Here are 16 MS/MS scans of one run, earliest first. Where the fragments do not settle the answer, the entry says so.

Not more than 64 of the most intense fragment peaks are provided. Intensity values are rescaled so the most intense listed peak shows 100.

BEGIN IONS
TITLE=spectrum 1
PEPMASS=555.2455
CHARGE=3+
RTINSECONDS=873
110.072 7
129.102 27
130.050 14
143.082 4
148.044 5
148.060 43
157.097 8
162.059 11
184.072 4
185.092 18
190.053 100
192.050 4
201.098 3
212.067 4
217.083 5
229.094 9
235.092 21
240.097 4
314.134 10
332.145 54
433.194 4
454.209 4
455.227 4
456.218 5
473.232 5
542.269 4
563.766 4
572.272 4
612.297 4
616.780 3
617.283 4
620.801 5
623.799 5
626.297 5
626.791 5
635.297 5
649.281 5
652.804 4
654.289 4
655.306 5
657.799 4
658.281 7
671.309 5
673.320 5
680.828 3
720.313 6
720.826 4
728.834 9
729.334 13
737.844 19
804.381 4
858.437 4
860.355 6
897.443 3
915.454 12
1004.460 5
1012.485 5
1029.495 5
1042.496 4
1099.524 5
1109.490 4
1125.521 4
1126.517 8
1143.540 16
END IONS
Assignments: 148.060 is y1 +E | 235.092 is y2 +S | 332.145 is y3 +P | 433.194 is y4 +T | 804.381 is y7 +KEN | 1004.460 is y9 +AE | 623.799 is y12 2+ +GGK | 680.828 is y13 2+ +N | 737.844 is y14 2+ +N | 190.053 is b1 +(ac)-M(ox) | 860.355 is b8 | 130.050 is y1-H2O | 217.083 is y2-H2O | 314.134 is y3-H2O | 728.834 is y14-H2O 2+ | 729.334 is y14-NH3 2+ | 240.097 is b2-CH4SO | 657.799 is b12-H2O 2+ | 658.281 is b12-NH3 2+ | 162.059 is a1 | 157.097 is int PS-CO | 185.092 is int PS | 201.098 is int NN-CO | 229.094 is int NN | 473.232 is int KENT
Leading candidate: (ac)-M(ox)NNGGKAEKENTPSE - confident
Modifications: acetylation on the N-terminus and oxidation on M1 | From protein: RNA-binding protein with multiple splicing (RBPMS, Q93062) | Organism: Homo sapiens

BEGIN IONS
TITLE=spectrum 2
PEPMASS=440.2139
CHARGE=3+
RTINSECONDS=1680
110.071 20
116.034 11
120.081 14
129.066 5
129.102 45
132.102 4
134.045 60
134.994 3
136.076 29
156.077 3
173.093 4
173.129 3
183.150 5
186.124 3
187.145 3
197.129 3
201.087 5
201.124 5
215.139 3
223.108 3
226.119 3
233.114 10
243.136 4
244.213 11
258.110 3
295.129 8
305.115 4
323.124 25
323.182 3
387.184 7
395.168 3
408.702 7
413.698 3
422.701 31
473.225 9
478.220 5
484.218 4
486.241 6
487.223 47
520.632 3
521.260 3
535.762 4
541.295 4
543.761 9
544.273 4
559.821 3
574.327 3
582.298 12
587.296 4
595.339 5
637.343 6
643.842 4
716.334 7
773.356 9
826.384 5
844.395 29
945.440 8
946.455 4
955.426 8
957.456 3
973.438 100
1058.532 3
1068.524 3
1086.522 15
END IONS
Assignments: 134.045 is y1 +D | 233.114 is y2 +V | 186.124 is b2 +KG | 323.182 is b3 +H | 486.241 is b4 +Y | 587.296 is b5 +T | 716.334 is b6 +E | 773.356 is b7 +G | 387.184 is b7 2+ | 844.395 is b8 +A | 422.701 is b8 2+ | 973.438 is b9 +E | 487.223 is b9 2+ | 1086.522 is b10 +L | 543.761 is b10 2+ | 116.034 is y1-H2O | 826.384 is b8-H2O | 413.698 is b8-H2O 2+ | 955.426 is b9-H2O | 478.220 is b9-H2O 2+ | 1068.524 is b10-H2O | 945.440 is a9 | 1058.532 is a10 | 129.066 is int GA | 173.093 is int AE-CO | 201.087 is int AE | 215.139 is int EL-CO | 243.136 is int EL | 258.110 is int EGA | 110.071 is imm H | 136.076 is imm Y
Leading candidate: KGHYTEGAELVD - confident
Modifications: none

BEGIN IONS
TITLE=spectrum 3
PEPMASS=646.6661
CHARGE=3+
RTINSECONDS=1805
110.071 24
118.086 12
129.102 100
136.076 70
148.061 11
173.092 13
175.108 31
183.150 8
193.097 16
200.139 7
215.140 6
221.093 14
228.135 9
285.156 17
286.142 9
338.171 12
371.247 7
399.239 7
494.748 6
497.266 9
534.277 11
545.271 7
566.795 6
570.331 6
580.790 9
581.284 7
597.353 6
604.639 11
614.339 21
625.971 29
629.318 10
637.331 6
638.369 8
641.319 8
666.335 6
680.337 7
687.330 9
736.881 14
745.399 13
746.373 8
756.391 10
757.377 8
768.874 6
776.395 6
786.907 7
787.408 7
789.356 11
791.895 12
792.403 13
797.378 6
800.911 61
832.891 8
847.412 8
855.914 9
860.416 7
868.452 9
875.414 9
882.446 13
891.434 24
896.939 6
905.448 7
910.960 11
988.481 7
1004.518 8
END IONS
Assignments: 118.086 is y1 +V | 175.108 is y2 +G | 338.171 is y3 +Y | 791.895 is y15 2+ | 855.914 is y17 2+ +GA | 905.448 is y18 2+ +V | 570.331 is b6 | 756.391 is b8 +AD | 736.881 is b15 2+ | 800.911 is b16 2+ +Q | 882.446 is b17 2+ +Y | 910.960 is b18 2+ +G | 847.412 is y17-NH3 2+ | 896.939 is y18-NH3 2+ | 1004.518 is b10-NH3 | 792.403 is b16-NH3 2+ | 228.135 is int VGA | 286.142 is int AVD | 110.071 is imm H | 136.076 is imm Y
Leading candidate: KVGAVDADKHHSLGGQYGV - confident
Modifications: none | From protein: Protein disulfide-isomerase A6 (PDIA6, Q15084) | Organism: Homo sapiens

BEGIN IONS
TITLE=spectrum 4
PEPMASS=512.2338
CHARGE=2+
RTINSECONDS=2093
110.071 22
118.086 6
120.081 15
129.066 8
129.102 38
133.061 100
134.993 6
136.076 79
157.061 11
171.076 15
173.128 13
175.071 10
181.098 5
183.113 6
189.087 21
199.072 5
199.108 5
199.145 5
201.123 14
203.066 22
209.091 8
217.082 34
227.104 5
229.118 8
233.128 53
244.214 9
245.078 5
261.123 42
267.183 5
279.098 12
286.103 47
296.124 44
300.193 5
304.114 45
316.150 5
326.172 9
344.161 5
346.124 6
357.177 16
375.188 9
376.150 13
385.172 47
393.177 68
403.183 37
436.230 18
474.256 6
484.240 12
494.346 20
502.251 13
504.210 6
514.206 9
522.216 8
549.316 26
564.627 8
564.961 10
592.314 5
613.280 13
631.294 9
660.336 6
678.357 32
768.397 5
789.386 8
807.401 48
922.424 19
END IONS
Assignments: 133.061 is y1 +N | 296.124 is y2 +Y | 393.177 is y3 +P | 522.216 is y4 +E | 203.066 is b2 +SD | 304.114 is b3 +T | 403.183 is b4 +V | 502.251 is b5 +V | 631.294 is b6 +E | 279.098 is y2-NH3 | 376.150 is y3-NH3 | 504.210 is y4-H2O | 286.103 is b3-H2O | 385.172 is b4-H2O | 484.240 is b5-H2O | 613.280 is b6-H2O | 175.071 is a2 | 375.188 is a4 | 474.256 is a5 | 173.128 is int TV-CO | 183.113 is int TV-H2O | 189.087 is int DT-CO | 199.072 is int DT-H2O | 199.108 is int EP-CO | 199.145 is int VV | 201.123 is int TV | 209.091 is int EP-H2O | 217.082 is int DT | 227.104 is int EP | 229.118 is int VE | 233.128 is int PY-CO | 261.123 is int PY | 300.193 is int TVV | 316.150 is int DTV | 326.172 is int VEP | 136.076 is imm Y
Leading candidate: SDTVVEPYN - confident
Modifications: none

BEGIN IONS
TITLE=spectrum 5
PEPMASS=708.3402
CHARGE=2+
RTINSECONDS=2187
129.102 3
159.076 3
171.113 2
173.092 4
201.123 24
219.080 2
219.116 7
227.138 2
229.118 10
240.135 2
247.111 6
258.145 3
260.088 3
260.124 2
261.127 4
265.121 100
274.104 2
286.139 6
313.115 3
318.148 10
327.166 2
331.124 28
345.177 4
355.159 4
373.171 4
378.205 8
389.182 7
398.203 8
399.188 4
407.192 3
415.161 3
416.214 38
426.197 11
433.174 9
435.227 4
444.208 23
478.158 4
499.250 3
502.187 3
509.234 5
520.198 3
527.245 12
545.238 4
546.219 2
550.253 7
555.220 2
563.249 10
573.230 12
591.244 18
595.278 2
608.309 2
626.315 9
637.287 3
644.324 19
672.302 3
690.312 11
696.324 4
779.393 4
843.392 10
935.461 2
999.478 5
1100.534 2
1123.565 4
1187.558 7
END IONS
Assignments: 595.278 is y5 | 696.324 is y6 +T | 843.392 is y7 +F | 999.478 is y9 +GV | 1100.534 is y10 +T | 1187.558 is y11 +S | 229.118 is b2 +VE | 779.393 is y7-CH4SO | 1123.565 is y11-CH4SO | 399.188 is b4-H2O | 201.123 is a2
Leading candidate: VESTGVFTTM(ox)EKA - fairly confident
Modifications: oxidation on M10 | From protein: Glyceraldehyde-3-phosphate dehydrogenase (GAPDH, P04406) | Organism: Homo sapiens

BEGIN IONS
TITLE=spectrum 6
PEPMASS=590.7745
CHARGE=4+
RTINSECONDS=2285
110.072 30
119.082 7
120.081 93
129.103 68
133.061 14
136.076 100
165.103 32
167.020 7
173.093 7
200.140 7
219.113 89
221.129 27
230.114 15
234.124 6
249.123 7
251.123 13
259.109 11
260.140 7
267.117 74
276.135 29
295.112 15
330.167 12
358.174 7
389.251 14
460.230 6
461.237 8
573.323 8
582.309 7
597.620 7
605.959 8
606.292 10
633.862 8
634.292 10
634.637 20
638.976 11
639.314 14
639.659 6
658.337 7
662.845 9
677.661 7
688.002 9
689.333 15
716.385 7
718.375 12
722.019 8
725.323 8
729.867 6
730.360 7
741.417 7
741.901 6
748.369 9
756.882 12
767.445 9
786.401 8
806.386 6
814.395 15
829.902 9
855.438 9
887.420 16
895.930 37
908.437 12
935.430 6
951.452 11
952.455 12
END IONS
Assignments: 133.061 is y1 +N | 461.237 is y4 +KAE | 718.375 is y7 +GTV | 855.438 is y8 +H | 662.845 is y12 2+ | 756.882 is y14 2+ +ST | 814.395 is y15 2+ +D | 895.930 is y16 2+ +Y | 597.620 is y16 3+ | 689.333 is y18 3+ +FQ | 295.112 is b2 +YM | 748.369 is y14-NH3 2+ | 887.420 is y16-NH3 2+ | 951.452 is y17-NH3 2+ | 267.117 is a2 | 200.140 is int KA | 276.135 is int FQ | 110.072 is imm H | 120.081 is imm F | 136.076 is imm Y
Leading candidate: YMFQYDSTHGKFHGTVKAEN - fairly confident
Modifications: none | From protein: Glyceraldehyde-3-phosphate dehydrogenase (GAPDH, P04406) | Organism: Homo sapiens

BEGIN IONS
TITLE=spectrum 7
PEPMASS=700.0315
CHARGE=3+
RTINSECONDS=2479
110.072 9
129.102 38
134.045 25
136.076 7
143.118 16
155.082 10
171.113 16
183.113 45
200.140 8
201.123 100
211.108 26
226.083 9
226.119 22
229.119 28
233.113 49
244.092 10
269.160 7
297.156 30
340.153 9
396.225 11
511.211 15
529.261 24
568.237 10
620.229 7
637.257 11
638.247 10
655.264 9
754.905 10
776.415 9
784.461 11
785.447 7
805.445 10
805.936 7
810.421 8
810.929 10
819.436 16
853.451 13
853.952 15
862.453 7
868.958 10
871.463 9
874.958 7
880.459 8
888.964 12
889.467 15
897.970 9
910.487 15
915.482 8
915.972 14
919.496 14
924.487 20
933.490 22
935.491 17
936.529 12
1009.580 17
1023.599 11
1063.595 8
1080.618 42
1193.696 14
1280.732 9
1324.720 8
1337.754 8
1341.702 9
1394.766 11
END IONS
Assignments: 134.045 is y1 +D | 233.113 is y2 +V | 529.261 is y6 | 935.491 is y20 2+ | 229.119 is b2 +EV | 862.453 is b18 2+ | 897.970 is b19 2+ +A | 933.490 is b20 2+ +A | 211.108 is b2-H2O | 340.153 is b3-H2O | 511.211 is b5-H2O | 568.237 is b6-H2O | 655.264 is b7-H2O | 776.415 is b16-H2O 2+ | 853.451 is b18-H2O 2+ | 888.964 is b19-H2O 2+ | 889.467 is b19-NH3 2+ | 924.487 is b20-H2O 2+ | 201.123 is a2 | 143.118 is int LG-CO | 155.082 is int PG | 171.113 is int LG | 226.083 is int EN-H2O | 226.119 is int PGA | 244.092 is int EN | 297.156 is int PGAA | 396.225 is int PGAAV | 853.952 is b18-H2O 2+ M+1
Leading candidate: EVENGGSLGSKKGVNLPGAAVD - fairly confident
Modifications: none | From protein: Pyruvate kinase PKM (PKM, P14618) | Organism: Homo sapiens

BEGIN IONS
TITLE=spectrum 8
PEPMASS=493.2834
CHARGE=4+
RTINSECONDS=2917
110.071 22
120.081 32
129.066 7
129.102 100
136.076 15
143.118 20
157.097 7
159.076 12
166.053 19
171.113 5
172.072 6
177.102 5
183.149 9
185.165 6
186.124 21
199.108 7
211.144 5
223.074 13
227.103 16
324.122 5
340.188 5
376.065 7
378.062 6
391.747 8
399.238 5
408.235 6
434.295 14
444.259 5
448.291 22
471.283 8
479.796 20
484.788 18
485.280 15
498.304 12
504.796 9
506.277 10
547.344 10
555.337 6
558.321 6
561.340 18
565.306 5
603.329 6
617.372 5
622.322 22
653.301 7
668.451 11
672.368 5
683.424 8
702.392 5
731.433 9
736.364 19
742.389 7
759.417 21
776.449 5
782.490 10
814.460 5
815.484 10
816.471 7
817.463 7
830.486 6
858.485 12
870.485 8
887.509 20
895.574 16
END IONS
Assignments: 166.053 is y1 +M(ox) | 223.074 is y2 +G | 324.122 is y3 +T | 565.306 is y5 +KL | 622.322 is y6 +G | 736.364 is y7 +N | 129.066 is b2 +GA | 399.238 is b5 +AKA | 498.304 is b6 +V | 683.424 is b8 +GK | 782.490 is b9 +V | 391.747 is b9 2+ | 895.574 is b10 +I | 448.291 is b10 2+ | 561.340 is b12 2+ +PE | 159.076 is y2-CH4SO | 672.368 is y7-CH4SO | 815.484 is b17-NH3 2+ | 340.188 is int IPE
Leading candidate: GAAKAVGKVIPELNGKLTGM(ox) - tentative; alternatively GAAKAVGKVLPELNGKLTGM(ox) - tentative
Mass alone cannot separate the I and L versions.

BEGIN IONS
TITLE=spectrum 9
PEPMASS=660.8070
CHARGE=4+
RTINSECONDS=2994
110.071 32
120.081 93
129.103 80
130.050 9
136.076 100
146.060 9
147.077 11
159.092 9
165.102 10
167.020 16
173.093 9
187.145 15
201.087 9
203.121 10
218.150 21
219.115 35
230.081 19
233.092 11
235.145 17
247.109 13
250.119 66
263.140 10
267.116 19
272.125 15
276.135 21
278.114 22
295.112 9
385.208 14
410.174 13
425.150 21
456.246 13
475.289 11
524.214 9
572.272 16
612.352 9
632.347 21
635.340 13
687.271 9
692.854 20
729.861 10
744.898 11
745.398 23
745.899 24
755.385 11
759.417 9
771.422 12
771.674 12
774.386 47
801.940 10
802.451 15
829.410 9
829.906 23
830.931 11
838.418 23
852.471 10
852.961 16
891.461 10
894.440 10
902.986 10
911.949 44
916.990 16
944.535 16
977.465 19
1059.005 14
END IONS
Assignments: 218.150 is y2 +KA | 475.289 is y5 +GTV | 612.352 is y6 +H | 759.417 is y7 +F | 944.535 is y9 +GK | 635.340 is y12 2+ +STH | 692.854 is y13 2+ +D | 774.386 is y14 2+ +Y | 838.418 is y15 2+ +Q | 911.949 is y16 2+ +F | 977.465 is y17 2+ +M | 1059.005 is y18 2+ +Y | 278.114 is b2 +NY | 425.150 is b3 +M(ox) | 524.214 is b4 +V | 829.410 is y15-H2O 2+ | 829.906 is y15-NH3 2+ | 250.119 is a2 | 235.145 is int VY-CO | 263.140 is int VY | 267.116 is int YM-CO | 276.135 is int FQ | 295.112 is int YM | 410.174 is int YM(ox)V | 110.071 is imm H | 120.081 is imm F | 136.076 is imm Y
Leading candidate: NYM(ox)VYMFQYDSTHGKFHGTVKA - confident
Modifications: oxidation on M3 | From protein: Glyceraldehyde-3-phosphate dehydrogenase (GAPDH, P04406) | Organism: Homo sapiens

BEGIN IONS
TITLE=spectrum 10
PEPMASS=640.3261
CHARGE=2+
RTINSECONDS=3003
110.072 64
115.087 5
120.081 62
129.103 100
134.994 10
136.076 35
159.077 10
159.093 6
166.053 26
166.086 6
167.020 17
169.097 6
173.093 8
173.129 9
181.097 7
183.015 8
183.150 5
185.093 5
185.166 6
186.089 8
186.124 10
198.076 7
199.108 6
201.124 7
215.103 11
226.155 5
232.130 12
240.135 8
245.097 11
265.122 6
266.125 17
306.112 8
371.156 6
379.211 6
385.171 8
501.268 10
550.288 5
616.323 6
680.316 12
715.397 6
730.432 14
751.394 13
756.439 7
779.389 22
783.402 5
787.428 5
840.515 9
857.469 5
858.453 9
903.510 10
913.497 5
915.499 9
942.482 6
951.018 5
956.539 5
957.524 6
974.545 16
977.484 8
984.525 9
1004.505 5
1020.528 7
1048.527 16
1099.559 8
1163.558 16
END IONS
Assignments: 232.130 is y2 +NV | 501.268 is y5 +PTA | 756.439 is y7 +RV | 903.510 is y8 +F | 974.545 is y9 +A | 159.077 is b2 +TG | 306.112 is b3 +M(ox) | 680.316 is b6 +AFR | 779.389 is b7 +V | 977.484 is b9 +PT | 1048.527 is b10 +A | 215.103 is y2-NH3 | 956.539 is y9-H2O | 957.524 is y9-NH3 | 616.323 is b6-CH4SO | 913.497 is b9-CH4SO | 984.525 is b10-CH4SO | 751.394 is a7 | 1020.528 is a10 | 120.081 is imm F
Leading candidate: TGM(ox)AFRVPTANV - confident
Modifications: oxidation on M3 | From protein: Glyceraldehyde-3-phosphate dehydrogenase (GAPDH, P04406) | Organism: Homo sapiens

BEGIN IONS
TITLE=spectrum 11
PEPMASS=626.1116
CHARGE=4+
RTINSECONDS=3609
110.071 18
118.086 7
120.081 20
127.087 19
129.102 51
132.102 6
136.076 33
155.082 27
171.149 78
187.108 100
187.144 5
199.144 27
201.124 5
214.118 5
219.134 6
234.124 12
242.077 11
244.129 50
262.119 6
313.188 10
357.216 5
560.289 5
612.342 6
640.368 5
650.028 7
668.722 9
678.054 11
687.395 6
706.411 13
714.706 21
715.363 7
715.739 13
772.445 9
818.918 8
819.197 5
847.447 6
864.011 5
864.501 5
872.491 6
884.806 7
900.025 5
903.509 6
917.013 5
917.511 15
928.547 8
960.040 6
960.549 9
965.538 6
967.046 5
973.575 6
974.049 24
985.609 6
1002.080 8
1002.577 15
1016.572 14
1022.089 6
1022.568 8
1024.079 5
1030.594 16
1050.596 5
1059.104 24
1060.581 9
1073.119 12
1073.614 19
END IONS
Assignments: 187.108 is y2 +PA | 244.129 is y3 +G | 357.216 is y4 +I | 199.144 is b2 +VV | 313.188 is b3 +N | 967.046 is b17 2+ | 1016.572 is b18 2+ +V | 678.054 is b18 3+ | 1073.119 is b19 2+ +I | 715.739 is b19 3+ | 772.445 is b21 3+ +IG | 171.149 is a2 | 120.081 is imm F | 1073.614 is b19 2+ M+1
Leading candidate: VVNFESDKLKAVKGFRNVIIGPA - fairly confident
Modifications: none | From protein: Protein-glutamine gamma-glutamyltransferase 2 (TGM2, P21980) | Organism: Homo sapiens

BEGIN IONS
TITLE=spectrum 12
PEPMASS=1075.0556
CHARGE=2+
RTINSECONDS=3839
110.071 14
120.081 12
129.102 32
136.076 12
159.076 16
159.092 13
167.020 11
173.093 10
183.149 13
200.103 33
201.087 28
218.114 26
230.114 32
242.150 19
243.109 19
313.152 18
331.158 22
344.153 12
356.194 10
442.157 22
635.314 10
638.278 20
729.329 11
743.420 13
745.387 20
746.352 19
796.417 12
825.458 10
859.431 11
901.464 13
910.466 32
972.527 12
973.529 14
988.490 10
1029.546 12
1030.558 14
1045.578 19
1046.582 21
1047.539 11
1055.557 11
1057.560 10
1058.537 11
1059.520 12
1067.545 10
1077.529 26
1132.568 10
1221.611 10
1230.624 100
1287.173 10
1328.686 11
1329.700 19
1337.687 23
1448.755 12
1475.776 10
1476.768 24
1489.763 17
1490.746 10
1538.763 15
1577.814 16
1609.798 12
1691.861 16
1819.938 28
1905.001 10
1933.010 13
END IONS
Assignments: 218.114 is y2 +QA | 159.076 is b2 +TG | 230.114 is b3 +A | 331.158 is b4 +T | 825.458 is b9 | 972.527 is b10 +F | 1328.686 is b14 | 1475.776 is b15 +F | 200.103 is y2-H2O | 201.087 is y2-NH3 | 1059.520 is y10-NH3 | 313.152 is b4-H2O | 1055.557 is b11-H2O | 242.150 is int IAG | 356.194 is int NQI | 120.081 is imm F | 973.529 is b10 M+1
Leading candidate: TGATPIAGRFTPGTFTNQIQA - fairly confident
Modifications: none

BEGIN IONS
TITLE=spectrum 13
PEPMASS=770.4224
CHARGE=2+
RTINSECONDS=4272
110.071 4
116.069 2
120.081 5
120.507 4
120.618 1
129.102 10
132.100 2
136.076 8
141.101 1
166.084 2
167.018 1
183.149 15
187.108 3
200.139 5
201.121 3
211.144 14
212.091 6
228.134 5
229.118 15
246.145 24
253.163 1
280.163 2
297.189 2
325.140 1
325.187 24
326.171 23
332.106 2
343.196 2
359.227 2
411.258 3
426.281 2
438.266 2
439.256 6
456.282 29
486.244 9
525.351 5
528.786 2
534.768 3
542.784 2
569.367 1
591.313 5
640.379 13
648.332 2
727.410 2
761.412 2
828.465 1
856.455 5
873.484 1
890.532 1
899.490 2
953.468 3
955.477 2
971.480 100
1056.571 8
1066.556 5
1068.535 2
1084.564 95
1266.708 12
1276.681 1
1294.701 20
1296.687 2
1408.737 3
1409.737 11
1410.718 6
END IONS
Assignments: 132.100 is y1 +I | 246.145 is y2 +N | 359.227 is y3 +L | 456.282 is y4 +P | 569.367 is y5 +L | 426.281 is b4 | 525.351 is b5 +V | 640.379 is b6 +D | 727.410 is b7 +S | 856.455 is b8 +E | 971.480 is b9 +D | 486.244 is b9 2+ | 1084.564 is b10 +L | 542.784 is b10 2+ | 591.313 is b11 2+ +P | 1294.701 is b12 +L | 1408.737 is b13 +N | 228.134 is y2-H2O | 229.118 is y2-NH3 | 439.256 is y4-NH3 | 1409.737 is y13-NH3 | 253.163 is b2-NH3 | 953.468 is b9-H2O | 1066.556 is b10-H2O | 1276.681 is b12-H2O | 1056.571 is a10 | 1266.708 is a12 | 761.412 is precursor-H2O 2+ | 183.149 is int LP-CO | 211.144 is int LP | 325.187 is int PLN | 326.171 is int DLP | 332.106 is int DSE
Leading candidate: IRGVVDSEDLPLNI - fairly confident; alternatively IRGVVDSEDIPLNL - doubtful
Mass alone cannot separate the I and L versions.
Modifications: none

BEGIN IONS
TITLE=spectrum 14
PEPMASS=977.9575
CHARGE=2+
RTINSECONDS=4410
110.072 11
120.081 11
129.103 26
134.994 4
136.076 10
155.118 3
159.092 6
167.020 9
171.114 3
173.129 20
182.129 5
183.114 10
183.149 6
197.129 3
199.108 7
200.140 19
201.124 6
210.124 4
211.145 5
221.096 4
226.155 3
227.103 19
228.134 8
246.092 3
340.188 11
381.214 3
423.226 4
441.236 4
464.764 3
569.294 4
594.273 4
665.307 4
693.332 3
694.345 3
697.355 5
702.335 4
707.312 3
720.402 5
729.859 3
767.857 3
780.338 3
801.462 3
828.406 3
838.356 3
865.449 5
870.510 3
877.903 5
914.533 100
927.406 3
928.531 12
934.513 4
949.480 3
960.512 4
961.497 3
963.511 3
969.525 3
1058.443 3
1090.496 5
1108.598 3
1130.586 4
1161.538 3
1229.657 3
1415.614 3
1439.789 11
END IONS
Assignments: 221.096 is y2 +MA | 594.273 is y5 +KNM | 665.307 is y6 +A | 780.338 is y7 +D | 927.406 is y8 +F | 1058.443 is y9 +M | 1415.614 is y12 +TQQ | 877.903 is y15 2+ +PEL | 201.124 is b2 +TV | 183.114 is b2-H2O | 173.129 is a2 | 120.081 is imm F
Leading candidate: TVPELTQQMFDAKNMMA - confident
Modifications: none

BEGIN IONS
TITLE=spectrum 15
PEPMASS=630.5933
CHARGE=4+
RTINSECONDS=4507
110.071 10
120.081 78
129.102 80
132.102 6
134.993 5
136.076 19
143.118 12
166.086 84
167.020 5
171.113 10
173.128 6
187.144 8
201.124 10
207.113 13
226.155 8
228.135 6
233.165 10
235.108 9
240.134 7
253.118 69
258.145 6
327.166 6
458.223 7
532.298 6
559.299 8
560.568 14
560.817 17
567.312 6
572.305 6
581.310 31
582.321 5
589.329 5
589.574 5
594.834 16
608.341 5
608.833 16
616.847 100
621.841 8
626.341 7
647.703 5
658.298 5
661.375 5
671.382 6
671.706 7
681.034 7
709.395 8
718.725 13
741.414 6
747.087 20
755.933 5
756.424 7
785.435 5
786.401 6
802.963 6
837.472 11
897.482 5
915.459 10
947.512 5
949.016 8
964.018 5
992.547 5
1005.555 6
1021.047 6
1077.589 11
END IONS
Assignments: 166.086 is y1 +F | 253.118 is y2 +S | 802.963 is y14 2+ | 258.145 is b2 +(ac)-SK | 786.401 is b7 | 458.223 is b8 2+ +E | 964.018 is b16 2+ | 1077.589 is b19 2+ +IGG | 718.725 is b19 3+ | 756.424 is b20 3+ +L | 785.435 is b21 3+ +S | 235.108 is y2-H2O | 240.134 is b2-H2O | 327.166 is b3-H2O | 626.341 is precursor-NH3 4+ | 228.135 is int IGG | 120.081 is imm F
Leading candidate: (ac)-SKSESPKEPEQLRKLFIGGLSF - fairly confident
Modifications: acetylation on the N-terminus

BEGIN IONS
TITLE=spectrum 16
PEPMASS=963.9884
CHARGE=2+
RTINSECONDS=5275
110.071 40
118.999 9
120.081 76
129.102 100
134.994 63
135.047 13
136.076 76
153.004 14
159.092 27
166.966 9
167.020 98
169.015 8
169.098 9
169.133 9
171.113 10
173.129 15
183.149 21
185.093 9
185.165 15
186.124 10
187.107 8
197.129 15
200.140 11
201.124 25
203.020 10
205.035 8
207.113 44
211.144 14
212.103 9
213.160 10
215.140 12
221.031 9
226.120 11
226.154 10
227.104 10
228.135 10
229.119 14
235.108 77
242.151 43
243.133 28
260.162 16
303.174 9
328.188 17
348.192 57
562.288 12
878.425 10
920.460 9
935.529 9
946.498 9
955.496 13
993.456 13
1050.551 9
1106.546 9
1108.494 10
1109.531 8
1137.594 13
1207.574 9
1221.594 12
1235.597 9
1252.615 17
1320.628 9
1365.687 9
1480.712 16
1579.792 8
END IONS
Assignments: 260.162 is y2 +QL | 935.529 is y8 | 1050.551 is y9 +D | 1137.594 is y10 +S | 1252.615 is y11 +D | 1365.687 is y12 +L | 1480.712 is y13 +D | 1579.792 is y14 +V | 235.108 is b2 +AY | 348.192 is b3 +I | 562.288 is b5 +VD | 242.151 is y2-H2O | 243.133 is y2-NH3 | 1235.597 is y11-NH3 | 207.113 is a2 | 328.188 is int IVD | 120.081 is imm F | 136.076 is imm Y
Leading candidate: AYIVDLDSDTADKFLQL - confident
Modifications: none | From protein: E3 ubiquitin-protein ligase TRIM47 (TRIM47, Q96LD4) | Organism: Homo sapiens

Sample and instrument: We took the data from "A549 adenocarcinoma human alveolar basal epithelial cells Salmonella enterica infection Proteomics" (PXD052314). Organisms in this study: Escherichia coli and Homo sapiens. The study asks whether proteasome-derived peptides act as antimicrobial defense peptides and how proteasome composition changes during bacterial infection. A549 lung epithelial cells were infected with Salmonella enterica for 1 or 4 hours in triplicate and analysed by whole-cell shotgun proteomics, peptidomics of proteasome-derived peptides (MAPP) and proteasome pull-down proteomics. Sample conditions: strain: A549; material: cells. The experiment did not involve protease digestion of the sample. Measured on Orbitrap Exploris 480 (HCD).